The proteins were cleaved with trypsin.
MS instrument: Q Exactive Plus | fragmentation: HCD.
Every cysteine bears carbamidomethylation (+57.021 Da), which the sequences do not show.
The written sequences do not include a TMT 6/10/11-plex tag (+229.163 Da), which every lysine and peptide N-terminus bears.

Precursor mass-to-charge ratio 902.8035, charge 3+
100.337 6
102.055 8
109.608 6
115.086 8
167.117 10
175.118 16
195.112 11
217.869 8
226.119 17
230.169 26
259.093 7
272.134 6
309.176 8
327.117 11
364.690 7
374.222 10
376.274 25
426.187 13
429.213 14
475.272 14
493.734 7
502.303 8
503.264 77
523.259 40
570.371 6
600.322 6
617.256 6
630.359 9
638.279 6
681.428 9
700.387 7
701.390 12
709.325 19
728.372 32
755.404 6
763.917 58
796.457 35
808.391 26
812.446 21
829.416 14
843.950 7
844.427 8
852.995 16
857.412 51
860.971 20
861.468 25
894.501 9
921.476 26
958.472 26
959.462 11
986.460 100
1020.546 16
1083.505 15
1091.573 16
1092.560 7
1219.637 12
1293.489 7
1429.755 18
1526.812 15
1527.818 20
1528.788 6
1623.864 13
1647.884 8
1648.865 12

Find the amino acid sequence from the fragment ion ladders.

The precursor m/z of 902.8035 at charge 3+ translates to a neutral mass of 2705.389 Da.

y ladder from the C-terminus, baseline water + proton = 19.018:
y1 175.118: +156.100 = R
y? 523.259: +348.141 = an unread stretch
y? 638.279: +115.020 = D
y? 709.325: +71.046 = A
y? 808.391: +99.066 = V
y? 921.476: +113.085 = L/I
y? 1020.546: +99.070 = V
y? 1091.573: +71.027 = A
y? 1219.637: +128.064 = Q
y? 1429.755: +210.118 = a gap, perhaps L/I + P
y? 1526.812: +97.057 = P
y? 1623.864: +97.052 = P
From the final y ion to the whole peptide (MH+): 1082.53 = an unread stretch

Here is the b series, read from the N-terminus and starting from a proton (1.007):
b2 374.222: +373.215 = a gap, perhaps G + S, after taking off the terminal +229.16
b3 503.264: +129.042 = E
b4 600.322: +97.058 = P
b5 728.372: +128.050 = Q
b6 857.412: +129.040 = E
b7 986.460: +129.048 = E
b8 1083.505: +97.045 = P

Result: [373.215]EPQEEPPP[210.118]QAVLVAD[348.141]R, incomplete where a mass is shown. L is written for L/I.

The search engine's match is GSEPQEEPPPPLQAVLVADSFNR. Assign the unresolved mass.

373.215 = (tmt)-GS (calculated 373.216)
210.118 = PL (calculated 210.137)
348.141 = SFN (calculated 348.143)
Its calculated mass is 2705.386 Da, and the precursor gives 2705.389.

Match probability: 99%
Ions assigned: [(102.055, "immonium E"), (167.117, "int PP-CO"), (175.118, "y1"), (195.112, "int PP"), (226.119, "int PQ"), (230.169, "tag ion"), (259.093, "int EE"), (272.134, "y2-NH3"), (374.222, "b2"), (475.272, "a3"), (502.303, "int PPPPL"), (503.264, "b3"), (523.259, "y4"), (600.322, "b4"), (630.359, "int PPPPLQ"), (638.279, "y5"), (709.325, "y6"), (728.372, "b5"), (755.404, "y14-NH3²⁺"), (763.917, "y14²⁺"), (808.391, "y7"), (812.446, "y15²⁺"), (829.416, "a6"), (857.412, "b6"), (860.971, "y16²⁺"), (861.468, "y16²⁺ M+1"), (921.476, "y8"), (986.460, "b7"), (1020.546, "y9"), (1083.505, "b8"), (1091.573, "y10"), (1219.637, "y11"), (1429.755, "y13"), (1526.812, "y14"), (1527.818, "y14 M+1"), (1623.864, "y15")]